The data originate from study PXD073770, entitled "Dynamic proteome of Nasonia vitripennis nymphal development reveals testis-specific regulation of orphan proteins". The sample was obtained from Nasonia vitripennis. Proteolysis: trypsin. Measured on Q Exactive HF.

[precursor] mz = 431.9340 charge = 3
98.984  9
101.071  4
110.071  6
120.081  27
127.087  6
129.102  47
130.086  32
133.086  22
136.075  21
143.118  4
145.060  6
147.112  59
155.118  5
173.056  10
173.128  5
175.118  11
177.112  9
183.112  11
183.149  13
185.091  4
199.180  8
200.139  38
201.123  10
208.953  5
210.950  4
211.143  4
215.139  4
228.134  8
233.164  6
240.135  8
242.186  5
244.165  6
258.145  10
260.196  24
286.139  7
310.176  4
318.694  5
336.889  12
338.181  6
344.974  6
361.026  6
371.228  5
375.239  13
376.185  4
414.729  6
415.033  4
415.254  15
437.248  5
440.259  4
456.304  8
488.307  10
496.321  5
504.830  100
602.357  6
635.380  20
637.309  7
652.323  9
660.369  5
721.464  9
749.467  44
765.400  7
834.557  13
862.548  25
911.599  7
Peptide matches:
1. DGIPSVRPVLLK (0.90)
Mods: none
Calculated monoisotopic mass: 1292.7816 Da
Backbone bonds with an ion: 5 of 11
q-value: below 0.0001
From protein: pyridoxal 5'-phosphate synthase (A0A7M7QKI3)
Location: 111-122
Measured neutral mass: 1292.780 Da
Fragment ions:
147.112 y1
260.196 y2
911.599 y8
456.304 y8++
504.830 y9++
336.889 y9+++
173.056 b2
286.139 b3
129.102 y1-H2O
130.086 y1-NH3
242.186 y2-H2O
496.321 y9-NH3++
145.060 a2
258.145 a3
440.259 int. PSVR